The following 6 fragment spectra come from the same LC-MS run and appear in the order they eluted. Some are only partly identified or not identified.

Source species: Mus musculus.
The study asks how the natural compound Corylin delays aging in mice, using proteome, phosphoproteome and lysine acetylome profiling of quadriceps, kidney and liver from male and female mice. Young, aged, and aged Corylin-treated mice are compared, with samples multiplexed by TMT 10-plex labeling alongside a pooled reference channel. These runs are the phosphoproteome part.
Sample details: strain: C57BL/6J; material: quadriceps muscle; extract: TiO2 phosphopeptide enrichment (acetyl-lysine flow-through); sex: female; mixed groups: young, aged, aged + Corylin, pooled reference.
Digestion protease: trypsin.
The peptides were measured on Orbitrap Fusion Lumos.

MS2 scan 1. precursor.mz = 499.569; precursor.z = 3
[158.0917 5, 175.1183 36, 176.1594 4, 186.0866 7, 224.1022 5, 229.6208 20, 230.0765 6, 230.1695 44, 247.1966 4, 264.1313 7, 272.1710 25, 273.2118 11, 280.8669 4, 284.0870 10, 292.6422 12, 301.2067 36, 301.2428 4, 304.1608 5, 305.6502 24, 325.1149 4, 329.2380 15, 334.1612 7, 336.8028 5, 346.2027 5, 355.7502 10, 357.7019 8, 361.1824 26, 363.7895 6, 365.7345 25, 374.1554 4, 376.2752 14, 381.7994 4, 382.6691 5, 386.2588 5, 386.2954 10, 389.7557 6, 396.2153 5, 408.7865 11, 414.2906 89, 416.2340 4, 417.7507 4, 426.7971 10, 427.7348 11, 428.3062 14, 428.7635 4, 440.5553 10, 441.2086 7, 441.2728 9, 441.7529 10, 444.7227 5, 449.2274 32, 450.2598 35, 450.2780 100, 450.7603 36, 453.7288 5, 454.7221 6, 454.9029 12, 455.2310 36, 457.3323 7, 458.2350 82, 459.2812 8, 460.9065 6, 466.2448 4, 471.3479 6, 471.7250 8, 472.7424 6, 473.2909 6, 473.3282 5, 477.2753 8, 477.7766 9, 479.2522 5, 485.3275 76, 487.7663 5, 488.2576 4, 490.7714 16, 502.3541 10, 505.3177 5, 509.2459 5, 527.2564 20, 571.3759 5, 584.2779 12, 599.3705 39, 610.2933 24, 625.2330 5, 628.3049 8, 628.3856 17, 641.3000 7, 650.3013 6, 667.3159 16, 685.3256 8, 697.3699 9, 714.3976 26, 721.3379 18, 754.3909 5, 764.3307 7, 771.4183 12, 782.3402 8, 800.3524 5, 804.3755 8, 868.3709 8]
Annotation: 414.2906 -> b2 | 458.2350 -> y4 | 485.3275 -> b3 | 230.1695 -> cleaved tag | 599.3705 -> b4 | 301.2067 -> b1 | 175.1183 -> y1 | 361.1824 -> y3 | 714.3976 -> b5 | 229.6208 -> y4 2+ | 527.2564 -> y5-H3PO4 | 771.4183 -> b6 | 273.2118 -> a1 | 386.2954 -> a2 | 697.3699 -> b5-NH3 | 685.3256 -> y7-H3PO4 | 628.3049 -> y6-H3PO4 | 441.2086 -> y4-NH3 | 457.3323 -> a3 | 264.1313 -> y5-H3PO4 2+ | 754.3909 -> b6-NH3 | 158.0917 -> y1-NH3 | 571.3759 -> a4 | 625.2330 -> y5 | 304.1608 -> y2 | 800.3524 -> y8-H3PO4
Candidate sequences:
  (tmt)-ALANDGTS(ph)PGER, 98%
Elemental formula: C55[13C]4H99N17[15N]O25P | Share of listed intensity explained: 42% | Cleavages seen: 11 of 11 | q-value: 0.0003 | Order not fixed by the main ion series: none

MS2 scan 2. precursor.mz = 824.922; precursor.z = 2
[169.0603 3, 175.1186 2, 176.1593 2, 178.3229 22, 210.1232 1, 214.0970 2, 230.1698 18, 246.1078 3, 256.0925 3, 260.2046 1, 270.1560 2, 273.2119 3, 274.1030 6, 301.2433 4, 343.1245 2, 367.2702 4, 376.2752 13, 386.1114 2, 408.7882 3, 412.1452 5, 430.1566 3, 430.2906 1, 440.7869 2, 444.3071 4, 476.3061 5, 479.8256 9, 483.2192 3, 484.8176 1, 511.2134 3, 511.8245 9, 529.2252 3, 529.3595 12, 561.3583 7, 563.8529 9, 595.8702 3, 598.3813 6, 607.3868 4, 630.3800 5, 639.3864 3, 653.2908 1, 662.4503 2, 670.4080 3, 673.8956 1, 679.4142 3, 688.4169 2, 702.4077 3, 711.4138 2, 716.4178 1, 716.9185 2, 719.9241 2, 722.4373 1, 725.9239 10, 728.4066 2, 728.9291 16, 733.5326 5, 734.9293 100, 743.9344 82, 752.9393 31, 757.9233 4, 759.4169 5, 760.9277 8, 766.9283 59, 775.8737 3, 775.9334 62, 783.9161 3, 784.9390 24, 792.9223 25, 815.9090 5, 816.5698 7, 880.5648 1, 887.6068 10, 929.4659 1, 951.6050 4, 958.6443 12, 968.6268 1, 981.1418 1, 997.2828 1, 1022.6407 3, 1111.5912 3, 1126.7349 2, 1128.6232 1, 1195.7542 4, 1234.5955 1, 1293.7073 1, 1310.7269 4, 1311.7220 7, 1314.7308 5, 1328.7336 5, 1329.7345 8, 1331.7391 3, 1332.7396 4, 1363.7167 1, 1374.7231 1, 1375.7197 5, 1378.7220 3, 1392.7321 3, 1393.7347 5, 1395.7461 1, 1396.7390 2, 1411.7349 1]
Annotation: 775.9334 -> precursor-H3PO4 2+ | 792.9223 -> precursor-CH4SO 2+ | 230.1698 -> cleaved tag | 376.2752 -> y1 | 958.6443 -> y5-CH4SO | 529.3595 -> y6-CH4SO 2+ | 887.6068 -> y4-CH4SO | 479.8256 -> y5-CH4SO 2+ | 511.8245 -> y5 2+ | 816.5698 -> y3-CH4SO | 561.3583 -> y6 2+ | 274.1030 -> b3 | 733.5326 -> y2 | 815.9090 -> precursor-H2O 2+ | 951.6050 -> y4 | 529.2252 -> b6-H3PO4 | 1022.6407 -> y5 | 246.1078 -> a3 | 430.1566 -> b5-H3PO4 | 595.8702 -> y7-H3PO4 2+ | 639.3864 -> y8-H3PO4 2+ | 256.0925 -> b3-H2O | 169.0603 -> b2-H2O | 343.1245 -> b4-H2O | 711.4138 -> y10-H3PO4 2+ | 880.5648 -> y3
Candidate sequences:
  (ac)-SGSSS(ph)VAAM(ox)K(tmt)K(tmt), 90%
  (ac)-SGSS(ph)SVAAM(ox)K(tmt)K(tmt), 5%
The fragments leave the site open.
Elemental formula: C60[13C]8H120N15[15N]2O25PS | Share of listed intensity explained: 30% | Cleavages seen: 7 of 10 | Order not fixed by the main ion series: S1-S3, S4-S5

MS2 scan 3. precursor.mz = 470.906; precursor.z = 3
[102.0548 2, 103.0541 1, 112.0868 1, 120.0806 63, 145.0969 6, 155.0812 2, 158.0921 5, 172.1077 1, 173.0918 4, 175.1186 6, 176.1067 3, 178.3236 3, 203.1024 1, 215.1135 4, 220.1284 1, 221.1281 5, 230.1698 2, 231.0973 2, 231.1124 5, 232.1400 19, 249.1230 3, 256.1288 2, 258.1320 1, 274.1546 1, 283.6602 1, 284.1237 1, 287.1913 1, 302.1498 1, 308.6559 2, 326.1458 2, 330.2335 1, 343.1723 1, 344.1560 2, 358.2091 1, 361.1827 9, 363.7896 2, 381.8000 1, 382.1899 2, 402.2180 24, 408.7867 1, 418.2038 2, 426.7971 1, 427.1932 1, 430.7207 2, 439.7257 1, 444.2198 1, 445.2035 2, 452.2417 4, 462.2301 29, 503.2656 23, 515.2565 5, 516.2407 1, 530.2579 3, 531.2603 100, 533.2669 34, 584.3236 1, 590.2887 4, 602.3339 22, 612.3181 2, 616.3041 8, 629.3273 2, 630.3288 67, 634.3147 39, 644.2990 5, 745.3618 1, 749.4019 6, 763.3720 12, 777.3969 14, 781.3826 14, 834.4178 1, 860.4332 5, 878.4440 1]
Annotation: 531.2603 -> b3 | 630.3288 -> b4 | 120.0806 -> immonium F | 634.3147 -> y6 | 533.2669 -> y5 | 462.2301 -> y4 | 402.2180 -> b2 | 503.2656 -> a3 | 602.3339 -> a4 | 232.1400 -> y2 | 777.3969 -> b5 | 781.3826 -> y7 | 763.3720 -> y7-H2O | 361.1827 -> y3 | 616.3041 -> y6-H2O | 145.0969 -> int. TA-CO | 175.1186 -> y1 | 749.4019 -> a5 | 231.1124 -> int. FT-H2O | 515.2565 -> y5-H2O | 860.4332 -> b6-H2O | 221.1281 -> int. FT-CO | 158.0921 -> y1-NH3 | 215.1135 -> y2-NH3 | 173.0918 -> int. TA | 249.1230 -> int. FT | 230.1698 -> cleaved tag | 102.0548 -> immonium E | 308.6559 -> y6-H2O 2+ | 612.3181 -> b4-H2O | 445.2035 -> y4-NH3 | 231.0973 -> int. TE | 382.1899 -> y7-H2O 2+ | 155.0812 -> int. TA-H2O | 344.1560 -> y3-NH3 | 878.4440 -> b6 | 444.2198 -> y4-H2O | 203.1024 -> int. TE-CO | 287.1913 -> b1 | 343.1723 -> y3-H2O | 516.2407 -> y5-NH3 | 258.1320 -> y5-H2O 2+ | 112.0868 -> immonium R-NH3
Candidate sequences:
  (tmt)-GDEVFTATEGR, 99%
Elemental formula: C57[13C]4H96N15[15N]O22 | Share of listed intensity explained: 91% | Cleavages seen: 10 of 10 | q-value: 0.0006 | Order not fixed by the main ion series: none

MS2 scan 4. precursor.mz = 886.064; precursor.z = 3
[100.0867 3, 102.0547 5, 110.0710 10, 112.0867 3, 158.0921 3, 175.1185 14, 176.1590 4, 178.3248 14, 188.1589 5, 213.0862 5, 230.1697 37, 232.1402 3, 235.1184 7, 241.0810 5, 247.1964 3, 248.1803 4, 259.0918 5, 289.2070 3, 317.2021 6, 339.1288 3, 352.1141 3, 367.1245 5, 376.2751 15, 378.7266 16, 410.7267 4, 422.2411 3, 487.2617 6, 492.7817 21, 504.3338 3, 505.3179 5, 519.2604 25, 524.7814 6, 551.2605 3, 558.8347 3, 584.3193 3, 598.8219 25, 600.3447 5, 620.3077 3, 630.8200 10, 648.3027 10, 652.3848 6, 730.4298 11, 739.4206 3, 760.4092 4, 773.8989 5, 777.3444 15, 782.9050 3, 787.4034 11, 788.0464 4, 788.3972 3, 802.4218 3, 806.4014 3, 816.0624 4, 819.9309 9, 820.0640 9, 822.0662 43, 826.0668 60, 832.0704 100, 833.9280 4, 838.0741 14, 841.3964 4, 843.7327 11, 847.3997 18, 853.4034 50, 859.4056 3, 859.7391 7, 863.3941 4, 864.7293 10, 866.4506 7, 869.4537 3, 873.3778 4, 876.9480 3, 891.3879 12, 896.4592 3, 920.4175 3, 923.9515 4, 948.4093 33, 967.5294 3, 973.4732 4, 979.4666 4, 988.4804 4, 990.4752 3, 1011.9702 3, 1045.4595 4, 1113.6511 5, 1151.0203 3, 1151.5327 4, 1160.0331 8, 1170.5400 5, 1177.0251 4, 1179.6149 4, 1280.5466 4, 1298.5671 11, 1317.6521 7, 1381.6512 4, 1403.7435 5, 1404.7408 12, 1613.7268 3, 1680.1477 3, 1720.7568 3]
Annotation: 853.4034 -> precursor-H3PO4 3+ | 230.1697 -> cleaved tag | 948.4093 -> b7 | 519.2604 -> b3 | 598.8219 -> y11-CH4SO 2+ | 492.7817 -> y9-CH4SO 2+ | 378.7266 -> y7-CH4SO 2+ | 777.3444 -> b5 | 175.1185 -> y1 | 891.3879 -> b6 | 1298.5671 -> b11-H3PO4 | 864.7293 -> precursor-CH4SO 3+ | 630.8200 -> y11 2+ | 648.3027 -> b4 | 524.7814 -> y9 2+ | 317.2021 -> b1 | 487.2617 -> y5-CH4SO | 102.0547 -> immonium E | 600.3447 -> y6-CH4SO | 410.7267 -> y7 2+ | 1045.4595 -> b8 | 873.3778 -> b6-H2O | 863.3941 -> a6 | 289.2070 -> a1 | 112.0867 -> immonium R-NH3 | 920.4175 -> a7 | 620.3077 -> a4 | 158.0921 -> y1-NH3 | 551.2605 -> y5
Candidate sequences:
  (tmt)-SSDEENGPPSS(ph)PDLDRIAASM(ox)R, 75%
  (tmt)-SSDEENGPPS(ph)SPDLDRIAASM(ox)R, 25%
The fragments leave the site open.

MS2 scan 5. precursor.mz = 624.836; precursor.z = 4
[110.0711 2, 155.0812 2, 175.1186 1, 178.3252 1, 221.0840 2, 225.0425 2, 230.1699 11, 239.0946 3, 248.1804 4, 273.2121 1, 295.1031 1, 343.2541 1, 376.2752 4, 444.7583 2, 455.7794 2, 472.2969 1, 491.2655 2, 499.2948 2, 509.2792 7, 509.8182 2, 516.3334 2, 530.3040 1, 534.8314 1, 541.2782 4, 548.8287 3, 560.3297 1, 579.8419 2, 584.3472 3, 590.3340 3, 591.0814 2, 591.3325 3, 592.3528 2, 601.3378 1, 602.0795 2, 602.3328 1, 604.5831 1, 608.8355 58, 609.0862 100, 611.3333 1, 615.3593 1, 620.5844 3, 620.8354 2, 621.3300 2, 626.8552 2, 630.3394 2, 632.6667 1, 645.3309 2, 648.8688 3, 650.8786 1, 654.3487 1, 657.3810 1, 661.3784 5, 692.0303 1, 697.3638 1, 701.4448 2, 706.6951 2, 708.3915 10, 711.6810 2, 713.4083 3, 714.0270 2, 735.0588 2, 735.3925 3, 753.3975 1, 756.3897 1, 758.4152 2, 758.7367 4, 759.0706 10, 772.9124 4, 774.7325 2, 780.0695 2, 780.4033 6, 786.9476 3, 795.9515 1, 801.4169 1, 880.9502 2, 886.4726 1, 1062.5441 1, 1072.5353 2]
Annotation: 609.0862 -> precursor-CH4SO 4+ iso1 | 608.8355 -> precursor-CH4SO 4+ | 230.1699 -> cleaved tag | 708.3915 -> b9 2+ | 509.2792 -> y7-CH4SO 2+ | 376.2752 -> y1 | 541.2782 -> y7 2+ | 772.9124 -> b10 2+ | 620.5844 -> precursor-NH3 4+ | 579.8419 -> b6 2+ | 516.3334 -> y3-CH4SO | 880.9502 -> b12 2+ | 620.8354 -> precursor-NH3 4+ iso1 | 615.3593 -> b7 2+ | 650.8786 -> b8 2+ | 801.4169 -> b5 | 472.2969 -> b2 | 601.3378 -> b3 | 632.6667 -> y13 3+ | 343.2541 -> b1
Candidate sequences:
  (tmt)-LEEAEK(tmt)AADESERGM(ox)K(tmt), 90%
Elemental formula: C96[13C]12H181N24[15N]3O37S | Share of listed intensity explained: 63% | Cleavages seen: 11 of 15 | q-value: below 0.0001 | Order not fixed by the main ion series: A4-E5, S11-E12, R13-M15

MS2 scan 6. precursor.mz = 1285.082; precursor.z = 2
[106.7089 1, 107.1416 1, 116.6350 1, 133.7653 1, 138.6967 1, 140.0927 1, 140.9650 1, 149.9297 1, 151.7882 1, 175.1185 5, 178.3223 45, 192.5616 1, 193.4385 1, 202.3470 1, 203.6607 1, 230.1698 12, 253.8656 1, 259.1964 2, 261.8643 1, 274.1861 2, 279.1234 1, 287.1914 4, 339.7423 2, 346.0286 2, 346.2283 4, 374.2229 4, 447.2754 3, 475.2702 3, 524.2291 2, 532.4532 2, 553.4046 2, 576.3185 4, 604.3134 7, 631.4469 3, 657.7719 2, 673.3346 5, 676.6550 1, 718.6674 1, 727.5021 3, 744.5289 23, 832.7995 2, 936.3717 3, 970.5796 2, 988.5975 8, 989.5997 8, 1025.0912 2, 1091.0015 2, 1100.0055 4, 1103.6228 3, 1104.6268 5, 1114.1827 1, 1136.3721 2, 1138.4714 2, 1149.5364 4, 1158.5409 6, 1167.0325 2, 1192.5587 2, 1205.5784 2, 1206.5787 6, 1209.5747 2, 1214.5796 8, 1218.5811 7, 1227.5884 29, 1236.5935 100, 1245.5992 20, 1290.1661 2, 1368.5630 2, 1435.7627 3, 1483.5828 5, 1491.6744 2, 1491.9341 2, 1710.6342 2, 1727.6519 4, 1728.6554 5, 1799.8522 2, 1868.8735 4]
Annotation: 744.5289 -> y4 | 230.1698 -> cleaved tag | 989.5997 -> y6 iso1 | 988.5975 -> y6 | 604.3134 -> b4 | 175.1185 -> y1 | 1483.5828 -> b12-H3PO4 | 673.3346 -> b5-H3PO4 | 1728.6554 -> b14-H3PO4 iso1 | 374.2229 -> b2 | 576.3185 -> a4 | 287.1914 -> b1 | 1727.6519 -> b14-H3PO4 | 346.2283 -> a2 | 727.5021 -> y4-NH3 | 447.2754 -> a3 | 475.2702 -> b3 | 631.4469 -> y3 | 936.3717 -> b7-H3PO4 | 1103.6228 -> y7 | 970.5796 -> y6-H2O | 1368.5630 -> b11-H3PO4 | 259.1964 -> a1 | 1138.4714 -> b9-H3PO4 | 274.1861 -> y2
Candidate sequences:
  (tmt)-GSTES(ph)C(mmts)NTTTEDEDLK(tmt)VR, 90%
Elemental formula: C94[13C]8H172N25[15N]2O43PS2 | Share of listed intensity explained: 30% | Cleavages seen: 10 of 17 | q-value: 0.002 | Order not fixed by the main ion series: S5-E11, E13-D14